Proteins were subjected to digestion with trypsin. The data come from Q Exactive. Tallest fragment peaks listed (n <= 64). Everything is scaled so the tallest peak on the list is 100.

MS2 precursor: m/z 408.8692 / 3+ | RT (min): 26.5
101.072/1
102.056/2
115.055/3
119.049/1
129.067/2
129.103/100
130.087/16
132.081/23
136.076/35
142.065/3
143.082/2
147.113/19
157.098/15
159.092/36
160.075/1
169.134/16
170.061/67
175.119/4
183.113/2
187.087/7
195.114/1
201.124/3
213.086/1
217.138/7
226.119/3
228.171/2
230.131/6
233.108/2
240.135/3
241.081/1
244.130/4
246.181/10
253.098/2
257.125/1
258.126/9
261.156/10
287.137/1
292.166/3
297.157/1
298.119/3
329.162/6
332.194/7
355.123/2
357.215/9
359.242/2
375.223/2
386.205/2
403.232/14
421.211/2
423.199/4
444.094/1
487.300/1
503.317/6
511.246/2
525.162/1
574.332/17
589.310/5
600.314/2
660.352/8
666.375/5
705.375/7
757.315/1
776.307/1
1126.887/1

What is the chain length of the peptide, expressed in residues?
The peptide is 9 residues long.

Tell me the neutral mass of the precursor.
A neutral mass of 1223.586 Da follows from (m/z − 1.00728) × 3.

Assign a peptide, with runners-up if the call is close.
{"WQEDYKEVK": 0.99}

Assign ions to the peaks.
147.11,y1 +K
246.18,y2 +V
375.22,y3 +E
503.32,y4 +K
666.38,y5 +Y
129.10,y1-H2O
130.09,y1-NH3
228.17,y2-H2O
357.22,y3-H2O
511.25,y8-NH3²⁺
298.12,b2-NH3
421.21,int(YKE)
101.07,Q immonium
102.06,E immonium
136.08,Y immonium
159.09,W immonium

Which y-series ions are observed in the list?
y1, y2, y3, y4 and y5.

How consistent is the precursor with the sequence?
The theoretical m/z is 408.8680, which gives an error of +2.9 ppm.

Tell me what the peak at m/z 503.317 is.
At m/z 503.317: y4, corresponding to the last 4 residues (KEVK), charge 1+.

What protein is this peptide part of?
Protein translocase subunit SecA (secA, A0AA87NRB2, Treponema medium), residues 554 to 562.